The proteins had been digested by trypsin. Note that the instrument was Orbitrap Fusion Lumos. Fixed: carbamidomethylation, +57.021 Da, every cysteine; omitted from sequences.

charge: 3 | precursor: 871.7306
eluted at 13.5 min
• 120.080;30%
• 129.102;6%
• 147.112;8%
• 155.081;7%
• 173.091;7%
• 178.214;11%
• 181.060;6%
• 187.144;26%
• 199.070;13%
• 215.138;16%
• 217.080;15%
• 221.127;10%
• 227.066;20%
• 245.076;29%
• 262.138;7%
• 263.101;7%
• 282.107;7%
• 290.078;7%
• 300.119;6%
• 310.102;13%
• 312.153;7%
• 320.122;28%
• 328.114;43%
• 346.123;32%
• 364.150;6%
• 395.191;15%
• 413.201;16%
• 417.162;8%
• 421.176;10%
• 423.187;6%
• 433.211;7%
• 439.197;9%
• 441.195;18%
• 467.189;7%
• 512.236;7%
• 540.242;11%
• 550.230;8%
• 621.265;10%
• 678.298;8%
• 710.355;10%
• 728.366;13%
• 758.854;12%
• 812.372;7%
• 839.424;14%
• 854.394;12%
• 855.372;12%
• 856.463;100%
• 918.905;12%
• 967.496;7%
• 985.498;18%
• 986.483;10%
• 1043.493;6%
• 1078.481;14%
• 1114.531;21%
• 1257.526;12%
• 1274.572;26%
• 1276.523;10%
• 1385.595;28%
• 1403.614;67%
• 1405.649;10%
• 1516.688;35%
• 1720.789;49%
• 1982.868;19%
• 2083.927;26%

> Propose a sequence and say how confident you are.
EDTLATFDGFIECEEPNNRLDK
Match probability: 0.99
Runners-up: n/a

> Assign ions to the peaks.
856.463,y7
1403.614,y11
1720.789,y14
328.114,b3-H2O
1516.688,y12
346.123,b3
120.080,immonium F
245.076,b2
320.122,FDG internal
1385.595,y11-H2O
1274.572,y10
187.144,TL-CO internal
2083.927,y17
1114.531,y9
227.066,b2-H2O
1982.868,y16
985.498,y8
441.195,b4-H2O
215.138,TL internal
217.080,a2
839.424,y7-NH3
758.854,y12²⁺
710.355,PNNRLD internal
147.112,y1
550.230,FIEC internal
263.101,FD internal
467.189,FDGF internal
967.496,y8-H2O
290.078,EC internal
512.236,b5-H2O
262.138,y2
155.081,AT-H2O internal
173.091,AT internal
364.150,TFD internal
129.102,y1-H2O

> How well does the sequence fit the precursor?
A theoretical m/z of 871.7306 puts the error at 0.0 ppm.

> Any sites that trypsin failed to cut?
Yes: after R19 (1 in all).

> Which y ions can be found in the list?
y1, y2, y7, y8, y9, y10, y11, y12, y14, y16 and y17.

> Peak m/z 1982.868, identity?
What appears at m/z 1982.868 is y16, namely the last 16 residues (FDGFIECEEPNNRLDK), charge 1+.